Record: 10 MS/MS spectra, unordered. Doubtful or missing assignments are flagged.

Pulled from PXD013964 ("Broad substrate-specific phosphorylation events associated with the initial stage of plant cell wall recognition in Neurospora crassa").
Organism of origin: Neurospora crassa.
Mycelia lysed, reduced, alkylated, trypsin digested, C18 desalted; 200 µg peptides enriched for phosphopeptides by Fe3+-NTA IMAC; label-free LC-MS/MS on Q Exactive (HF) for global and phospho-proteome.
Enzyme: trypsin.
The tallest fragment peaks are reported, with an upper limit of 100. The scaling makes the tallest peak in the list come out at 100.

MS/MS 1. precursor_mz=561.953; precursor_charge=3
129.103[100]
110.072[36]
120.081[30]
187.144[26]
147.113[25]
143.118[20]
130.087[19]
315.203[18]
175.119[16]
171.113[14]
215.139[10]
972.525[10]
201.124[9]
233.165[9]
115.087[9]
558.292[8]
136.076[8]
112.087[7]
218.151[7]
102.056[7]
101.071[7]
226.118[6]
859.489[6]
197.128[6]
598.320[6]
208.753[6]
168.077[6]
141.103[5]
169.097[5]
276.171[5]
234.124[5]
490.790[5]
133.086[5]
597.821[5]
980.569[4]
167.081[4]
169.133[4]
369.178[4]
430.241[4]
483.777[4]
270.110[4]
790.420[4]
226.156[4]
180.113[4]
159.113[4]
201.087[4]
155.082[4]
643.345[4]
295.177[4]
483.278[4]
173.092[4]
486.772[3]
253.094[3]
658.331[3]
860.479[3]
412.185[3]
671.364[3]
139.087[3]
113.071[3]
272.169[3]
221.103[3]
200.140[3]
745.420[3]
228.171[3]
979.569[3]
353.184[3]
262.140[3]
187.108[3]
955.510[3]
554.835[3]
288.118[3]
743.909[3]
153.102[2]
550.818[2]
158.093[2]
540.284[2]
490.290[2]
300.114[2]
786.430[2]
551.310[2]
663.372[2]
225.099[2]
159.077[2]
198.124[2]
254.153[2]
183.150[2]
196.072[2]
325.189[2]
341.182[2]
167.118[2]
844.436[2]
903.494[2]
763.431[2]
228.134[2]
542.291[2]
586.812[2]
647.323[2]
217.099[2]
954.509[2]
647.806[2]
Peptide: VAESVKS(ph)IFGRDPAK
Confidence in the match: 0.98
Other possibilities: -
Modifications: phosphorylation on S7 | Molecular formula: C71H119N20O25P
Peaks accounted for: [(147.113, "y1"), (218.151, "y2"), (315.203, "y3"), (643.345, "y6"), (790.420, "y7"), (171.113, "b2"), (129.103, "y1-H2O"), (130.087, "y1-NH3"), (200.140, "y2-H2O"), (201.124, "y2-NH3"), (972.525, "y9-H3PO4"), (486.772, "y9-H3PO4^2"), (550.818, "y10-H3PO4^2"), (743.909, "y14-H3PO4^2"), (153.102, "b2-H2O"), (369.178, "b4-H2O"), (143.118, "a2"), (270.110, "int AES-H2O"), (288.118, "int AES"), (102.056, "Imm-E"), (112.087, "Imm-R-NH3"), (120.081, "Imm-F")]

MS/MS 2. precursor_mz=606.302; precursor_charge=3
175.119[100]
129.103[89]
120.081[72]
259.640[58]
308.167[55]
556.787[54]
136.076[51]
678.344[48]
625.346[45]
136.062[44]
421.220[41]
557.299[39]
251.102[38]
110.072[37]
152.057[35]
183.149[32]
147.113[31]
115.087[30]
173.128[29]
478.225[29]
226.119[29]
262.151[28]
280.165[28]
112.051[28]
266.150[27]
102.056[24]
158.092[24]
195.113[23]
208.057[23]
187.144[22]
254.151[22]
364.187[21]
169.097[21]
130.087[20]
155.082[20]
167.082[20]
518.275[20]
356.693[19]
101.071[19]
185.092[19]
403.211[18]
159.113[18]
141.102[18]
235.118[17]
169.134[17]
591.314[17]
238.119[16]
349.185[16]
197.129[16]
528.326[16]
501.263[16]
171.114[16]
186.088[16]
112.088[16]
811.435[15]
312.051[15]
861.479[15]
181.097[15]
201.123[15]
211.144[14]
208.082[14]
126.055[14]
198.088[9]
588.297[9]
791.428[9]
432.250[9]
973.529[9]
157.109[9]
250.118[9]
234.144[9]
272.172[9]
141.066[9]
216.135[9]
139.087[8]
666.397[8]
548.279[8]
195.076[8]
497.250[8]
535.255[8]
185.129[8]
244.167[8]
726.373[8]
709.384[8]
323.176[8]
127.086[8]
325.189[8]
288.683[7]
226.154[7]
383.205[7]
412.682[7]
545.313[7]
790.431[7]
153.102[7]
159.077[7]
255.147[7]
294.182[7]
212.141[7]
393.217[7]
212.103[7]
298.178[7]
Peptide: HPSVPPPPLAPQS(ph)PTSK
Confidence in the match: 0.95
Other possibilities: -
Modifications: phosphorylation on S13 | Molecular formula: C79H126N21O26P
Peaks accounted for: [(147.113, "y1"), (234.144, "y2"), (432.250, "y4"), (412.682, "y7^2"), (235.118, "b2"), (421.220, "b4"), (518.275, "b5"), (259.640, "b5^2"), (308.167, "b6^2"), (356.693, "b7^2"), (129.103, "y1-H2O"), (130.087, "y1-NH3"), (216.135, "y2-H2O"), (501.263, "y5-H3PO4"), (726.373, "y7-H3PO4"), (403.211, "b4-H2O"), (791.428, "b8-H2O"), (101.071, "Imm-Q"), (110.072, "Imm-H")]

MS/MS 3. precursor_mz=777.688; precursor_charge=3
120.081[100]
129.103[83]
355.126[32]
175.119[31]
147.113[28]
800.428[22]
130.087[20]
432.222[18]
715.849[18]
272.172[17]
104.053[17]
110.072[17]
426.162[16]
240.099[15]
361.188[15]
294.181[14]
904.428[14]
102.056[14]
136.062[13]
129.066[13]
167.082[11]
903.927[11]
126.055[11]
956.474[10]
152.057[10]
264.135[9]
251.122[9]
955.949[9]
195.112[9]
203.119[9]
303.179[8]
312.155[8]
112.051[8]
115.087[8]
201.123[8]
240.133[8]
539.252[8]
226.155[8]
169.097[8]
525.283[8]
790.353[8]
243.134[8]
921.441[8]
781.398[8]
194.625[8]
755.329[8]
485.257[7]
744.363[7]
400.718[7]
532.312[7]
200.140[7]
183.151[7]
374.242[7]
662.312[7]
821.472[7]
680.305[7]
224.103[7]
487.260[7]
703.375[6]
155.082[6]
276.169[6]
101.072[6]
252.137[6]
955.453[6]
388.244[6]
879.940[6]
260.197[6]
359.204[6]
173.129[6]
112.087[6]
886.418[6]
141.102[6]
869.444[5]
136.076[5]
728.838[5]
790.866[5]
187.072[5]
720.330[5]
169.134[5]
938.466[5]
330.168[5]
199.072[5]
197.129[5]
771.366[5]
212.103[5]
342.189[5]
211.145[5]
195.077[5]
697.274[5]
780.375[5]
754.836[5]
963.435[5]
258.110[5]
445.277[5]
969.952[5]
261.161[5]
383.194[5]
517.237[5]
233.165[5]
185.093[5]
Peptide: EQDAIESLLFMSS(ph)PGNSANLK
Confidence in the match: 0.80
Other possibilities: EQDAIESLLFMS(ph)SPGNSANLK (confidence 0.20)
Too few site-determining ions to place the modification firmly.
Peaks accounted for, taking the likeliest candidate: [(147.113, "y1"), (260.197, "y2"), (374.242, "y3"), (445.277, "y4"), (532.312, "y5"), (703.375, "y7"), (800.428, "y8"), (400.718, "y8^2"), (258.110, "b2"), (886.418, "b8"), (129.103, "y1-H2O"), (130.087, "y1-NH3"), (869.444, "y9-H3PO4"), (956.474, "y10-H3PO4"), (771.366, "y14-NH3^2"), (240.099, "b2-H2O"), (355.126, "b3-H2O"), (426.162, "b4-H2O"), (539.252, "b5-H2O"), (755.329, "b7-H2O"), (102.056, "a1"), (312.155, "int IES-H2O"), (330.168, "int IES"), (101.072, "Imm-Q"), (104.053, "Imm-M"), (120.081, "Imm-F")]

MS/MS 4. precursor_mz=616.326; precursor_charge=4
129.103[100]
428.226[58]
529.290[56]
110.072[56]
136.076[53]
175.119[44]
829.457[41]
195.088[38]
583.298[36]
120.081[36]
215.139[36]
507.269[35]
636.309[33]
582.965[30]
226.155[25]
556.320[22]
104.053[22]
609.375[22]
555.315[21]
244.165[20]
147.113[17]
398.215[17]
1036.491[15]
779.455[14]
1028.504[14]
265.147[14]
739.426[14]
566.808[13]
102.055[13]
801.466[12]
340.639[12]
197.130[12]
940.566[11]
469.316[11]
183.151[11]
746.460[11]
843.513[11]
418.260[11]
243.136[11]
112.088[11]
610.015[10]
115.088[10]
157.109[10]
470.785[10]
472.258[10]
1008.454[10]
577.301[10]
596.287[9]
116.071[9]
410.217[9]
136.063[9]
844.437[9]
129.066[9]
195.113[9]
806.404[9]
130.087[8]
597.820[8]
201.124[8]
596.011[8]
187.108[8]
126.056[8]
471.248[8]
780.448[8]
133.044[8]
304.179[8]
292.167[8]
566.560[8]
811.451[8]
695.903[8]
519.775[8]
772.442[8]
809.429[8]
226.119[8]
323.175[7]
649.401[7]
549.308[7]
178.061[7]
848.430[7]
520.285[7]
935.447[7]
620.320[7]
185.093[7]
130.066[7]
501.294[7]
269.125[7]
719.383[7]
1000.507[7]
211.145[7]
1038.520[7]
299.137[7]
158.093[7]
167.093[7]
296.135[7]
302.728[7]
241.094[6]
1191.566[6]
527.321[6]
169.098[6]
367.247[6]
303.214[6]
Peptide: RPILEYGPPNGVMPPPPT(ph)PKPK
Confidence in the match: 0.90
Other possibilities: -
Modifications: phosphorylation on T18 | Molecular formula: C111H177N28O31PS
Peaks accounted for: [(147.113, "y1"), (244.165, "y2"), (469.316, "y4"), (157.109, "y4^3"), (844.437, "y7"), (471.248, "y8^2"), (519.775, "y9^2"), (577.301, "y21^4"), (367.247, "b3"), (609.375, "b5"), (772.442, "b6"), (829.457, "b7"), (597.820, "b11^2"), (129.103, "y1-H2O"), (130.087, "y1-NH3"), (226.155, "y2-H2O"), (649.401, "y6-H3PO4"), (746.460, "y7-H3PO4"), (843.513, "y8-H3PO4"), (940.566, "y9-H3PO4"), (470.785, "y9-H3PO4^2"), (175.119, "b3-H2O^2"), (811.451, "b7-H2O"), (801.466, "a7"), (269.125, "int PNG"), (292.167, "int PPP"), (596.287, "int PPNGVM"), (102.055, "Imm-E"), (104.053, "Imm-M"), (112.088, "Imm-R-NH3"), (136.076, "Imm-Y")]

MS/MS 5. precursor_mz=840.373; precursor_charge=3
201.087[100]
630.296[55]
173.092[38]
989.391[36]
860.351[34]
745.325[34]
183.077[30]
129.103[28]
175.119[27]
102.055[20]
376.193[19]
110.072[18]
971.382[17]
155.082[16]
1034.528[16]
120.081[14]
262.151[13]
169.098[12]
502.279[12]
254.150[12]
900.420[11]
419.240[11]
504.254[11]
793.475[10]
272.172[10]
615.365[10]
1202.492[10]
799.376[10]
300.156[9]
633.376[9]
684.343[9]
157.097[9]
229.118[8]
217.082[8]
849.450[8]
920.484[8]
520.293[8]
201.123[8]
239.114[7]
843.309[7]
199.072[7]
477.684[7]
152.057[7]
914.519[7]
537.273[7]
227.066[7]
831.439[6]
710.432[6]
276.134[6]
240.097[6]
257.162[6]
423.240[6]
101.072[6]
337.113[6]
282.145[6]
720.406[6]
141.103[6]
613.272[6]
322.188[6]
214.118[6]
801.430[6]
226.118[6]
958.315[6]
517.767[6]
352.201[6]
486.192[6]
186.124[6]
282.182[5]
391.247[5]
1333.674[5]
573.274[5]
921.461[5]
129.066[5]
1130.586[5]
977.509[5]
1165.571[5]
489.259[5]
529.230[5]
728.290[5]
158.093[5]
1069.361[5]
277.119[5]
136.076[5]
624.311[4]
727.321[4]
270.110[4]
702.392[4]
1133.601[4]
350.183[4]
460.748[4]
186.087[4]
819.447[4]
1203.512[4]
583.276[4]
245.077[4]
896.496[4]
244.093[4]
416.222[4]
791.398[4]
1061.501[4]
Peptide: EAVPALHTISEAGGVEDDGS(ph)QNSR
Confidence in the match: 0.99
Other possibilities: -
Modifications: phosphorylation on S20 | Molecular formula: C99H160N31O44P
Peaks accounted for: [(175.119, "y1"), (262.151, "y2"), (376.193, "y3"), (504.254, "y4"), (843.309, "y7"), (958.315, "y8"), (201.087, "b2"), (300.156, "b3"), (819.447, "b8"), (1333.674, "b14"), (158.093, "y1-NH3"), (573.274, "y5-H3PO4"), (630.296, "y6-H3PO4"), (745.325, "y7-H3PO4"), (860.351, "y8-H3PO4"), (989.391, "y9-H3PO4"), (1069.361, "y9-H2O"), (1202.492, "y12-H3PO4"), (1061.501, "y21-H3PO4^2"), (183.077, "b2-H2O"), (282.145, "b3-H2O"), (801.430, "b8-H2O"), (914.519, "b9-H2O"), (1130.586, "b11-H2O"), (102.055, "a1"), (173.092, "a2"), (129.066, "int AG"), (129.103, "int GV-CO"), (141.103, "int PA-CO"), (157.097, "int GV"), (169.098, "int PA"), (186.087, "int AGG"), (199.072, "int SE-H2O"), (201.123, "int IS"), (214.118, "int GGV"), (217.082, "int SE"), (227.066, "int ED-H2O"), (229.118, "int VE"), (239.114, "int HT"), (245.077, "int ED"), (282.182, "int PAL"), (322.188, "int ALH"), (352.201, "int LHT"), (419.240, "int PALH"), (633.376, "int PALHTI"), (101.072, "Imm-Q"), (110.072, "Imm-H")]

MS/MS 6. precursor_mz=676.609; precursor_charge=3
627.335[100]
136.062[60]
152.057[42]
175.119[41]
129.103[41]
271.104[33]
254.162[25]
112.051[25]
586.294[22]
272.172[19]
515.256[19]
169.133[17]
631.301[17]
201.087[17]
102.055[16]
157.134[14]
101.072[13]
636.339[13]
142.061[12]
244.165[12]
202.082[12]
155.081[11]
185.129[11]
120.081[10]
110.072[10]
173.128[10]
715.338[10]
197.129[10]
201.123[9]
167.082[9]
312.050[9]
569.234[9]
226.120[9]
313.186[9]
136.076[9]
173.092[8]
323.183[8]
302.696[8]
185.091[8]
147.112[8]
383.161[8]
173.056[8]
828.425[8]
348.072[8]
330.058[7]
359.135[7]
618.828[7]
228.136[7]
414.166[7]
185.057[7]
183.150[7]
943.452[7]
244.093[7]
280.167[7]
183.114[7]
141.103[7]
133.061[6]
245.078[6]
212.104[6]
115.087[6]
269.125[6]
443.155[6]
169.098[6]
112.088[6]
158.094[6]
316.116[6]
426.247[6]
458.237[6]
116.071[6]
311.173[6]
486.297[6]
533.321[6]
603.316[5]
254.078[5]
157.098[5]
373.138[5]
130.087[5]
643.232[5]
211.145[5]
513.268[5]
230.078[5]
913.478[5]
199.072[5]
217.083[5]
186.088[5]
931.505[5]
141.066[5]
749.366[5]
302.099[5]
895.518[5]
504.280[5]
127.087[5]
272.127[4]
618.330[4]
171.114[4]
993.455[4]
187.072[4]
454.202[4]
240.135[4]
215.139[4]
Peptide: ALQAELGDEADGVAEDGSS(ph)N
Confidence in the match: 0.60
Other possibilities: ALQAELGDEADGVAEDGS(ph)SN (confidence 0.30)
Too few site-determining ions to place the modification firmly.
Peaks accounted for, taking the likeliest candidate: [(133.061, "y1"), (185.129, "b2"), (313.186, "b3"), (513.268, "b5"), (202.082, "y2-H3PO4"), (157.134, "a2"), (101.072, "Imm-Q"), (102.055, "Imm-E")]

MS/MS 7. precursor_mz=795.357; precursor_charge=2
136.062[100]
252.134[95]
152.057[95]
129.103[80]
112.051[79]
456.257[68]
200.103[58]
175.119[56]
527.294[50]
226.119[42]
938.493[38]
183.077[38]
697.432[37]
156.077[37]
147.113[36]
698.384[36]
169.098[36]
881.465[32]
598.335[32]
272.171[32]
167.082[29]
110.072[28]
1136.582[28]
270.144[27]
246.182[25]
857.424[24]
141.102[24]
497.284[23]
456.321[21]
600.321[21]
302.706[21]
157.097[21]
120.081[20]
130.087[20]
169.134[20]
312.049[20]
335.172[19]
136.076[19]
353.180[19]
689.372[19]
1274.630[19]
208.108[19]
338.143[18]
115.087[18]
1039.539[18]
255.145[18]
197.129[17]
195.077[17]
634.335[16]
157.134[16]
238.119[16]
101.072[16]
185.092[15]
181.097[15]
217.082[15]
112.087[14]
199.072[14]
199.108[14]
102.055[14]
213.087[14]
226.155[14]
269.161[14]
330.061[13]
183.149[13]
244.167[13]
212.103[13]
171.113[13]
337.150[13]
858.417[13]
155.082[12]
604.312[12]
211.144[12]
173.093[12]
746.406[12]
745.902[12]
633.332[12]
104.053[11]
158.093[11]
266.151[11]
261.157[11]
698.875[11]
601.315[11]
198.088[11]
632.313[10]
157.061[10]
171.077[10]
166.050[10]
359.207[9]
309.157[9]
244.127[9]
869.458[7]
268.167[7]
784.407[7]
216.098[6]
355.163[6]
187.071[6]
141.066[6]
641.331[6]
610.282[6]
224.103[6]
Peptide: AQSS(ph)PTGPWAAPSPR
Confidence in the match: 0.65
Other possibilities: AQS(ph)SPTGPWAAPSPR (confidence 0.30)
Too few site-determining ions to place the modification firmly.
Peaks accounted for, taking the likeliest candidate: [(175.119, "y1"), (272.171, "y2"), (359.207, "y3"), (456.257, "y4"), (527.294, "y5"), (598.335, "y6"), (784.407, "y7"), (881.465, "y8"), (938.493, "y9"), (1039.539, "y10"), (1136.582, "y11"), (200.103, "b2"), (158.093, "y1-NH3"), (255.145, "y2-NH3"), (183.077, "b2-NH3"), (353.180, "int PTGP"), (101.072, "Imm-Q"), (112.087, "Imm-R-NH3")]

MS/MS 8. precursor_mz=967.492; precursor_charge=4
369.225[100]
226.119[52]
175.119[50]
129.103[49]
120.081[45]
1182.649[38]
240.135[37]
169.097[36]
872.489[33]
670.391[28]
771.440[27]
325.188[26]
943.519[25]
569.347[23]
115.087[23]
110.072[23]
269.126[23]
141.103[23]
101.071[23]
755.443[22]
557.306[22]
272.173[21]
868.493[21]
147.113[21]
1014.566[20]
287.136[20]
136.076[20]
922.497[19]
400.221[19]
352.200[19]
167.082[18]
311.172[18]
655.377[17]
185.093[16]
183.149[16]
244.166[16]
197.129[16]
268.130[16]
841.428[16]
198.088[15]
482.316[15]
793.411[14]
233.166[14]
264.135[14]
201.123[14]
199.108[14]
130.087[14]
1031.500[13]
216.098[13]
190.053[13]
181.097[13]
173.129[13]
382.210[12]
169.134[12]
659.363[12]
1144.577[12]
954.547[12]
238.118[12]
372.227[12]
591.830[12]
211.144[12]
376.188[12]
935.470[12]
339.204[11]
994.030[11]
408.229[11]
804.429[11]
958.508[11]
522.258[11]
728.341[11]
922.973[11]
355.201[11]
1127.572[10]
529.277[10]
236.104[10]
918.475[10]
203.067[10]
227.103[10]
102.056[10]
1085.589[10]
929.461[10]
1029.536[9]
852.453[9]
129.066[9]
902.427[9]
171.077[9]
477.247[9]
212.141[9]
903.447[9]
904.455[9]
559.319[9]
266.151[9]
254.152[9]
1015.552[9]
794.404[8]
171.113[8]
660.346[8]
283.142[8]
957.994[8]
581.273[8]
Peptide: AGSALFGGGANAGLPQVTTKPTS(ph)PPPTEPAAATTTSLPPR
Confidence in the match: 0.60
Other possibilities: AGSALFGGGANAGLPQVT(ph)TKPTSPPPTEPAAATTTSLPPR (confidence 0.15); AGSALFGGGANAGLPQVTT(ph)KPTSPPPTEPAAATTTSLPPR (confidence 0.15); AGSALFGGGANAGLPQVTTKPT(ph)SPPPTEPAAATTTSLPPR (confidence 0.05)
Too few site-determining ions to place the modification firmly.
Peaks accounted for, taking the likeliest candidate: [(175.119, "y1"), (272.173, "y2"), (369.225, "y3"), (482.316, "y4"), (569.347, "y5"), (670.391, "y6"), (771.440, "y7"), (872.489, "y8"), (943.519, "y9"), (1014.566, "y10"), (1085.589, "y11"), (1182.649, "y12"), (591.830, "y12^2"), (852.453, "y17^2"), (129.066, "b2"), (216.098, "b3"), (287.136, "b4"), (400.221, "b5"), (903.447, "b11"), (1031.500, "b13"), (1144.577, "b14"), (352.200, "y3-NH3"), (198.088, "b3-H2O"), (269.126, "b4-H2O"), (382.210, "b5-H2O"), (529.277, "b6-H2O"), (101.071, "a2"), (372.227, "a5"), (240.135, "int PAA"), (311.172, "int PAAA"), (325.188, "int PQV"), (339.204, "int LPQ"), (522.258, "int PPPTE"), (655.377, "int PQVTTK"), (102.056, "Imm-E"), (120.081, "Imm-F"), (904.455, "b11 M+1")]

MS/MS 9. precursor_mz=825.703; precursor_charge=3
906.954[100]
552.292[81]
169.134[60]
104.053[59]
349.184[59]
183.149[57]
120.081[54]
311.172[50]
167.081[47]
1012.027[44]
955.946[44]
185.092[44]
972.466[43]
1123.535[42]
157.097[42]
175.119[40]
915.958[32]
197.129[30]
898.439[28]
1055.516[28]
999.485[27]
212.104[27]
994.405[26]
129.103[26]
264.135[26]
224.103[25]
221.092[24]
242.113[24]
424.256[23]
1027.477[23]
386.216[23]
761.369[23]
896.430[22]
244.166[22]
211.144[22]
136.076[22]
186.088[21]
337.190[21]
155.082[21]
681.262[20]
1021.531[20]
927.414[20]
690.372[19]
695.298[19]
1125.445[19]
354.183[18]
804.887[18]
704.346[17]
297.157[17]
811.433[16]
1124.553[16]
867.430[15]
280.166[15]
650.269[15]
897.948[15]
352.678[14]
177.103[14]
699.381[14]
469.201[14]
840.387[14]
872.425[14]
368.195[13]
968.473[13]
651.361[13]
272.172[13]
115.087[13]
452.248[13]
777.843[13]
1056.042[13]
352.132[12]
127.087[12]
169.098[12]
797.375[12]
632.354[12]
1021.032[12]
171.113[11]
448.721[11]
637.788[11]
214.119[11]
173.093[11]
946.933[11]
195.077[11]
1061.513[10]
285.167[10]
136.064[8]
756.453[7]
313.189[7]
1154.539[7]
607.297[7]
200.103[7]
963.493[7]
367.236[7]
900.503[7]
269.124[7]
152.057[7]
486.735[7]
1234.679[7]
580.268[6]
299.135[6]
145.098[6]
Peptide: RQS(ph)SAAGQAGMPVNLSGTGLTS(ph)PK
Confidence in the match: 0.45
Other possibilities: RQSS(ph)AAGQAGMPVNLSGTGLTS(ph)PK (confidence 0.30)
Too few site-determining ions to place the modification firmly.
Peaks accounted for, taking the likeliest candidate: [(244.166, "y2"), (840.387, "y8"), (927.414, "y9"), (1154.539, "y11"), (285.167, "b2"), (681.262, "b6"), (469.201, "b9^2"), (994.405, "b10"), (1125.445, "b11"), (129.103, "y1-H2O"), (313.189, "y3-H3PO4"), (157.097, "y3-H3PO4^2"), (607.297, "y5-H2O"), (761.369, "y15-NH3^2"), (963.493, "y21-H3PO4^2"), (354.183, "b3-H3PO4"), (896.430, "b10-H3PO4"), (448.721, "b10-H3PO4^2"), (1027.477, "b11-H3PO4"), (104.053, "Imm-M")]

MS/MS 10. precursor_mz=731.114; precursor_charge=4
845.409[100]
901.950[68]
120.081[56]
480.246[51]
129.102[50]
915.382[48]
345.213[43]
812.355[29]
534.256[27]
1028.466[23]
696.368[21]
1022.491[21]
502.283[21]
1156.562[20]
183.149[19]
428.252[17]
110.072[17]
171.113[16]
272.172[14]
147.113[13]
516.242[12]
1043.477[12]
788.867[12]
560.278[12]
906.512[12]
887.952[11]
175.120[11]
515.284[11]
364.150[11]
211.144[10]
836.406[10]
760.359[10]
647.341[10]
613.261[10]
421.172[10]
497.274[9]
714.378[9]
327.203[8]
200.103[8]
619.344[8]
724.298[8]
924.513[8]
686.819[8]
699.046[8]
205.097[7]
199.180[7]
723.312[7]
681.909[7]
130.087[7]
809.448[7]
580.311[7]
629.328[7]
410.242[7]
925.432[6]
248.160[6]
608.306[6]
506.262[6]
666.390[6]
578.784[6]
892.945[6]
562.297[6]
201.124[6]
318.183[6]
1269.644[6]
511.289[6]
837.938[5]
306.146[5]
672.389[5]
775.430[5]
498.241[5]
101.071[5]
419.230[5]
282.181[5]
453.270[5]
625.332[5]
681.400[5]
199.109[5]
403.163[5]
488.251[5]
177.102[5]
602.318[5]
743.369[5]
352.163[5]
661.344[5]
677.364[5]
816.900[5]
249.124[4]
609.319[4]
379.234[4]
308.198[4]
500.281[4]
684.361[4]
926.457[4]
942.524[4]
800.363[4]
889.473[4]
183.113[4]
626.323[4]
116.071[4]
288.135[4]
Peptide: LGFTDIKPTTNRDDDLPPIAQST(ph)PTK
Confidence in the match: 0.95
Other possibilities: LGFTDIKPTTNRDDDLPPIAQS(ph)TPTK (confidence 0.05)
Too few site-determining ions to place the modification firmly.
Modifications: phosphorylation on T23 | Molecular formula: C124H202N33O46P
Peaks accounted for, taking the likeliest candidate: [(147.113, "y1"), (248.160, "y2"), (345.213, "y3"), (613.261, "y5"), (812.355, "y7"), (925.432, "y8"), (1022.491, "y9"), (560.278, "y10^2"), (171.113, "b2"), (318.183, "b3"), (419.230, "b4"), (534.256, "b5"), (647.341, "b6"), (775.430, "b7"), (845.409, "b15^2"), (901.950, "b16^2"), (129.102, "y1-H2O"), (130.087, "y1-NH3"), (116.071, "y2-NH3^2"), (327.203, "y3-H2O"), (428.252, "y4-H3PO4"), (515.284, "y5-H3PO4"), (723.312, "y6-H2O"), (724.298, "y6-NH3"), (714.378, "y7-H3PO4"), (924.513, "y9-H3PO4"), (511.289, "y10-H3PO4^2"), (608.306, "y11-NH3^2"), (516.242, "b5-H2O"), (629.328, "b6-H2O"), (836.406, "b15-H2O^2"), (892.945, "b16-H2O^2"), (506.262, "a5"), (619.344, "a6"), (177.102, "int GF-CO"), (183.149, "int LP-CO"), (199.109, "int PT"), (200.103, "int AQ"), (205.097, "int GF"), (211.144, "int LP"), (249.124, "int FT"), (282.181, "int PIA"), (288.135, "int GFT-H2O"), (306.146, "int GFT"), (308.198, "int LPP"), (364.150, "int FTD"), (379.234, "int PPIA"), (410.242, "int PIAQ"), (421.172, "int GFTD"), (497.274, "int PIAQS"), (101.071, "Imm-Q"), (120.081, "Imm-F")]